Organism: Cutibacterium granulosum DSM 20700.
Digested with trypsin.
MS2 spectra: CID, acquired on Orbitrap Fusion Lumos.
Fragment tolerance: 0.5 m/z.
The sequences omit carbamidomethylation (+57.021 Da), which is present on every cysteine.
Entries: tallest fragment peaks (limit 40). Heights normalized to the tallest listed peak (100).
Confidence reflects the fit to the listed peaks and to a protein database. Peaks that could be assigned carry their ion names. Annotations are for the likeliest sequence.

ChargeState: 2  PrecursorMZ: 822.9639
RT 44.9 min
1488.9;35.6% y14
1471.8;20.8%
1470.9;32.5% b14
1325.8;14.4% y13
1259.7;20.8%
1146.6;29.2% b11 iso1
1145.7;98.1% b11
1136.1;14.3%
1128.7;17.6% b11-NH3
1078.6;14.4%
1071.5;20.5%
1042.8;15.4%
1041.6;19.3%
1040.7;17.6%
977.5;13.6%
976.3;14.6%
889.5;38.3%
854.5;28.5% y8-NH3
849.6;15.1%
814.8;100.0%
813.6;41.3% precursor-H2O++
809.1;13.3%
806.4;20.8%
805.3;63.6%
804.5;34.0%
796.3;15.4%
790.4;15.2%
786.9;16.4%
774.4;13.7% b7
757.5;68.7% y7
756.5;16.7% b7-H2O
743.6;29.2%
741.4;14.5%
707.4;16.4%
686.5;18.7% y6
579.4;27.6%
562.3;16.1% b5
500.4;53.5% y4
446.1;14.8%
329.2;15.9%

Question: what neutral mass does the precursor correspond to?
The value is 1643.913 Da, the product of (m/z − 1.00728) and 2.

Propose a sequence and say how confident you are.
RYGGQIVNAGEIIVR
Estimated probability: 99%

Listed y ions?
y4, y6, y7, y13 and y14.

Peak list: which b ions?
b5, b7, b11 and b14.